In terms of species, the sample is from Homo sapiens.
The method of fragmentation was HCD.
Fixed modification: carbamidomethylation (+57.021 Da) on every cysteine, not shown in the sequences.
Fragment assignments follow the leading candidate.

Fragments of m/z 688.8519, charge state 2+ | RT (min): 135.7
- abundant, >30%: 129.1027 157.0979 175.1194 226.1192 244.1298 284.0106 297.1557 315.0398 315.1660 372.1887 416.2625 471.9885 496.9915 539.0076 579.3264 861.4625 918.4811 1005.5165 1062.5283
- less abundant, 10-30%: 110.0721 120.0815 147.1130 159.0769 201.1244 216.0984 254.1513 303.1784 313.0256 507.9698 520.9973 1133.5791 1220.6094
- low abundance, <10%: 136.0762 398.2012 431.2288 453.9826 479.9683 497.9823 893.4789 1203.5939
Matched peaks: 175.1194: y1 +R, 303.1784: y2 +Q, 416.2625: y3 +L, 579.3264: y4 +Y, 861.4625: y7 +PGQ, 431.2288: y7(2+), 918.4811: y8 +G, 1005.5165: y9 +S, 1062.5283: y10 +G, 1133.5791: y11 +A, 1220.6094: y12 +S, 157.0979: b1 +(carb)-L, 244.1298: b2 +S, 315.1660: b3 +A, 372.1887: b4 +G, 226.1192: b2-H2O, 297.1557: b3-H2O, 129.1027: a1, 159.0769: int SA, 216.0984: int SAG, 136.0762: imm(Y)
Proposed peptides:
- (carb)-LSAGSGPGQYLQR	99%
Modifications: carbamylation on the N-terminus; Chemical formula: C58H93N19O20; Calculated monoisotopic mass: 1375.6844 Da; Matched intensity: 68%; Cleavages seen: 10 of 12; Protein: Carnitine O-palmitoyltransferase 2, mitochondrial (CPT2, P23786); Protein's organism: Homo sapiens; Observed mass: 1375.689 Da; Order taken from the database: P7-Q9